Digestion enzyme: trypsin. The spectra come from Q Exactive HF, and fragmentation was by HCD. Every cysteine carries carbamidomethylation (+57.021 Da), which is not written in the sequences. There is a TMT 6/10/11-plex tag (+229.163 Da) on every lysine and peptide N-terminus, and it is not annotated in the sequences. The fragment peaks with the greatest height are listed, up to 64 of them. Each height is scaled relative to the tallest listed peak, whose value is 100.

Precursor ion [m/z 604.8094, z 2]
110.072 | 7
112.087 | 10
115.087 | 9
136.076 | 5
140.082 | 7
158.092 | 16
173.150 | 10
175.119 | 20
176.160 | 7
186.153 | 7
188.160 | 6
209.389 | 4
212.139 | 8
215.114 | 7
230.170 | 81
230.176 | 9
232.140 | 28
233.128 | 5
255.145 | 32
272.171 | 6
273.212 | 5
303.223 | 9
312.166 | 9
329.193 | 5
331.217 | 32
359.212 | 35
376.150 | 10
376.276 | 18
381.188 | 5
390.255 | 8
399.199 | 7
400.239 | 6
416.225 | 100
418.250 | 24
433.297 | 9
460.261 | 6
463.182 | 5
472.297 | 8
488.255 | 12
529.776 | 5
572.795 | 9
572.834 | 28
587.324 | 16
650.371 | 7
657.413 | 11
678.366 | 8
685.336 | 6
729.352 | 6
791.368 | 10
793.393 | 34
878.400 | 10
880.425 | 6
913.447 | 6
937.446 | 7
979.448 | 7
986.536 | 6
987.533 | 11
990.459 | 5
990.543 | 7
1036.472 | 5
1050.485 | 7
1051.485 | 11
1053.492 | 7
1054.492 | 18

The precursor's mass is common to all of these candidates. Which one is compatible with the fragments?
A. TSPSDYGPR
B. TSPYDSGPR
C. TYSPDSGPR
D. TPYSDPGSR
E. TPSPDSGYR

Answer: B
Counting the matched b and y ions gives 9 for A, 12 for B, 10 for C, 6 for D and 3 for E.

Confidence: confident
Peak assignments: 175.119 is y1; 272.171 is y2; 329.193 is y3; 416.225 is y4; 791.368 is y7; 878.400 is y8; 331.217 is b1; 418.250 is b2; 678.366 is b4; 793.393 is b5; 880.425 is b6; 937.446 is b7; 158.092 is y1-NH3; 255.145 is y2-NH3; 312.166 is y3-NH3; 399.199 is y4-NH3; 400.239 is b2-H2O; 303.223 is a1; 390.255 is a2; 650.371 is a4; 376.150 is int. PYD; 463.182 is int. SPYD; 112.087 is immonium R-NH3; 136.076 is immonium Y; 230.170 is intact tag